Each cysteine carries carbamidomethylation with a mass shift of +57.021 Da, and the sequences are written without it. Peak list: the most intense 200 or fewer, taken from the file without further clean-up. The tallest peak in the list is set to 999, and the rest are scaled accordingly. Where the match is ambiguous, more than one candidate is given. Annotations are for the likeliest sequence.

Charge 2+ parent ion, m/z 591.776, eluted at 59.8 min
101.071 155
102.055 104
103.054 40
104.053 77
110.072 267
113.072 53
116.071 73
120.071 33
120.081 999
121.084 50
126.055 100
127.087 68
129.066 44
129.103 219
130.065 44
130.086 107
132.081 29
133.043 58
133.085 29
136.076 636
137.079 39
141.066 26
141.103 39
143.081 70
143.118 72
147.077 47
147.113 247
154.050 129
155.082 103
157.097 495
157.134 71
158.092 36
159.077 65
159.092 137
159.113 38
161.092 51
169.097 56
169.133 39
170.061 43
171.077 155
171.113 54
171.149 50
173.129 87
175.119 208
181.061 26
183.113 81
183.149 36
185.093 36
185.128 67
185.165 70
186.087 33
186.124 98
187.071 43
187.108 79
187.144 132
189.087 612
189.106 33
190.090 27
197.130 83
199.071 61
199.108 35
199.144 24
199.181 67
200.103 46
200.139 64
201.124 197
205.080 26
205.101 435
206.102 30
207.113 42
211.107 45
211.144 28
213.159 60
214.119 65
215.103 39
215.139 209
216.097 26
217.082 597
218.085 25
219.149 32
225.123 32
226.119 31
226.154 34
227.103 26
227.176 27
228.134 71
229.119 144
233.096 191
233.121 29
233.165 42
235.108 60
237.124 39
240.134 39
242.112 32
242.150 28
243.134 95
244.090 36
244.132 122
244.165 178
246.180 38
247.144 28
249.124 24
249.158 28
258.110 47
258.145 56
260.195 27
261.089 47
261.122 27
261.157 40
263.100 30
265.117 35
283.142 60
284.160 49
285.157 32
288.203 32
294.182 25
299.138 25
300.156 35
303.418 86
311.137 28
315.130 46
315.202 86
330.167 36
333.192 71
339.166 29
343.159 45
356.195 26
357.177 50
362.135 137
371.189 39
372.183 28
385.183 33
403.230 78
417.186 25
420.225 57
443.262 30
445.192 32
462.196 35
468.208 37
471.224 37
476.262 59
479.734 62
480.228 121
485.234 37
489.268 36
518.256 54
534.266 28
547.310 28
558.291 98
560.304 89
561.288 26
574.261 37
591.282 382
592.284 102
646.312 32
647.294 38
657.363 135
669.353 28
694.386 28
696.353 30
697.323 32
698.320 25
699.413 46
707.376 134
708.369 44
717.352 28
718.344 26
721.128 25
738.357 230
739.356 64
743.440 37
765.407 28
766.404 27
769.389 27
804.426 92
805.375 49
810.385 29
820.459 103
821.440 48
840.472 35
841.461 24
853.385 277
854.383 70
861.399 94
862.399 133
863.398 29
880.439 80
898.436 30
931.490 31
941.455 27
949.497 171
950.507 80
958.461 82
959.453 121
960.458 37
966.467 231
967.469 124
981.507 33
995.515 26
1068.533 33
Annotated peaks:
* 147.113 = y1 +K
* 333.192 = y2 +W
* 420.225 = y3 +S
* 534.266 = y4 +N
* 738.357 = y6 +FG
* 853.385 = y7 +D
* 966.467 = y8 +L
* 217.082 = b2 +SE
* 330.167 = b3 +L
* 445.192 = b4 +D
* 129.103 = y1-H2O
* 130.086 = y1-NH3
* 199.071 = b2-H2O
* 189.087 = a2
* 102.055 = immonium E
* 120.081 = immonium F
* 159.092 = immonium W
* 121.084 = immonium F 13C
* 190.090 = a2 13C
* 218.085 = b2 13C
* 739.356 = y6 13C
* 854.383 = y7 13C
* 967.469 = y8 13C
Peptide call: SELDFGNSWK - 99%
Modifications: none
Molecular formula: C53H75N13O18
Calculated monoisotopic mass: 1181.5353 Da
Intensity explained: 27%
Stretches of unproven order: S1-E2, F5-G6

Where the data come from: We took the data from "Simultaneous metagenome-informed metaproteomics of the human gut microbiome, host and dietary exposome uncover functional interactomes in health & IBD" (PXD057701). The study's record names Homo sapiens and Mus musculus. Proteolytic enzyme: trypsin. Which fragmentation method? HCD.